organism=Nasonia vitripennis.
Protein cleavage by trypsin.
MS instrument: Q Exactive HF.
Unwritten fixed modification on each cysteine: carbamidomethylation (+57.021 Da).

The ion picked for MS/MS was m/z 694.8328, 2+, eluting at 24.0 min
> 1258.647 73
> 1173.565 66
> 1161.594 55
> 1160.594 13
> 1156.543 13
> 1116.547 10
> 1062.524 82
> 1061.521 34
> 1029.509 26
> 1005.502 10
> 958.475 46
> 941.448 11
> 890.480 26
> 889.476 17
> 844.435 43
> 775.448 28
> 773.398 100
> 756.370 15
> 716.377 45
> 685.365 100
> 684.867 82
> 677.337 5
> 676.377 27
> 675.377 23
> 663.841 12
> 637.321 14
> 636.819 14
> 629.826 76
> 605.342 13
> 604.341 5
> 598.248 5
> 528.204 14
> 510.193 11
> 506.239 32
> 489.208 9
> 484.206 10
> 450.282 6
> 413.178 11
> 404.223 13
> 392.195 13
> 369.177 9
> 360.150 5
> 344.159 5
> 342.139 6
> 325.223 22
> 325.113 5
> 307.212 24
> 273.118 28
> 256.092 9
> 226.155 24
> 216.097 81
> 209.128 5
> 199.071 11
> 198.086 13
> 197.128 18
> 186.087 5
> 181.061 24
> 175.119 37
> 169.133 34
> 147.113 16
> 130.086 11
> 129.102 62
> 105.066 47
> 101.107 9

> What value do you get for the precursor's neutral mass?
1387.651 Da, calculated as (m/z − 1.00728) × 2.

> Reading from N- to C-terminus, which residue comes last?
K = lysine.

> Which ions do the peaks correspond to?
147.113 -> y1, 392.195 -> y3, 506.239 -> y4, 716.377 -> y6, 773.398 -> y7, 844.435 -> y8, 958.475 -> y9, 1029.509 -> y10, 1116.547 -> y11, 1173.565 -> y12, 216.097 -> b2, 273.118 -> b3, 360.150 -> b4, 129.102 -> y1-H2O, 130.086 -> y1-NH3, 489.208 -> y4-NH3, 756.370 -> y7-NH3, 941.448 -> y9-NH3, 1156.543 -> y12-NH3, 198.086 -> b2-H2O, 199.071 -> b2-NH3, 256.092 -> b3-NH3, 342.139 -> b4-H2O, 413.178 -> b5-H2O, 528.204 -> b6-NH3, 344.159 -> int(QGSA), 101.107 -> imm. K

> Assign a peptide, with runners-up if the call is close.
* SQGSANAGPINNMK: 0.99
Likely interfering peptide: KPVGDDVATVTQR (2+), giving 175.119 -> y1, 226.155 -> b2, 325.223 -> b3, 404.223 -> y3, 604.341 -> y5, 675.377 -> y6, 889.476 -> y8, 1061.521 -> y10, 1160.594 -> y11